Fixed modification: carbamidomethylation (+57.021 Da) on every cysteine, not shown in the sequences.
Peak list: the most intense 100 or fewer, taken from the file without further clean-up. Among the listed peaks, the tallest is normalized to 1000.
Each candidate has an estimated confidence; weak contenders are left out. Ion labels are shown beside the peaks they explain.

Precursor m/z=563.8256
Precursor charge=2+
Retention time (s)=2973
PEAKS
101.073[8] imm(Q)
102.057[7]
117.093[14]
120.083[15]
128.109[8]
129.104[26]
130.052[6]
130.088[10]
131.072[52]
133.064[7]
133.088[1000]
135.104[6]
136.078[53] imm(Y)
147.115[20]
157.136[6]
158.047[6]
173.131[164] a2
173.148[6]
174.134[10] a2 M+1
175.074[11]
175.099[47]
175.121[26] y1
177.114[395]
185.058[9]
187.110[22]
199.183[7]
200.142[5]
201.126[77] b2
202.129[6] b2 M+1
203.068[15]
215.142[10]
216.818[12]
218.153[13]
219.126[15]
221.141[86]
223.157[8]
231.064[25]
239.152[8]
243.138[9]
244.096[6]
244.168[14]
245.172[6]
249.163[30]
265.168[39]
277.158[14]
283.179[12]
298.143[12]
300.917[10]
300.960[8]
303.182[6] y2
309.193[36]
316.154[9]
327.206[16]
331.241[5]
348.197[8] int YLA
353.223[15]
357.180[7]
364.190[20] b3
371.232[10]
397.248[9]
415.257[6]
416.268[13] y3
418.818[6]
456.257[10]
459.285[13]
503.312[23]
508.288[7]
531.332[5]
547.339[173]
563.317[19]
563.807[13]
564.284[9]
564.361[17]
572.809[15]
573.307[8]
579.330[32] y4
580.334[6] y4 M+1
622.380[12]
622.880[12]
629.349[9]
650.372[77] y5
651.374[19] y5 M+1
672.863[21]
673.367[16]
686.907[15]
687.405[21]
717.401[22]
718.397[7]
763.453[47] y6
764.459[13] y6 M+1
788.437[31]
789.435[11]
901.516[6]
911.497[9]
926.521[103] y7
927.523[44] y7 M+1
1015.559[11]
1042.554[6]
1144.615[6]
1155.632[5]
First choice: TVYLAYLQR [0.99]
Modifications: none
Formula: C53H83N13O14
Calculated monoisotopic mass: 1125.6182 Da
Precursor error: +16.3 ppm
Share of listed intensity explained: 21%
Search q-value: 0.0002
Observed mass: 1125.637 Da

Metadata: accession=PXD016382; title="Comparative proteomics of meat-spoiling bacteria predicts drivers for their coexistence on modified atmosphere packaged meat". Experimental condition: material: bacterial cells; medium: meat simulation medium; time: exponential growth phase. Digestion enzyme: trypsin. MS2 spectra: HCD, acquired on Q Exactive HF-X.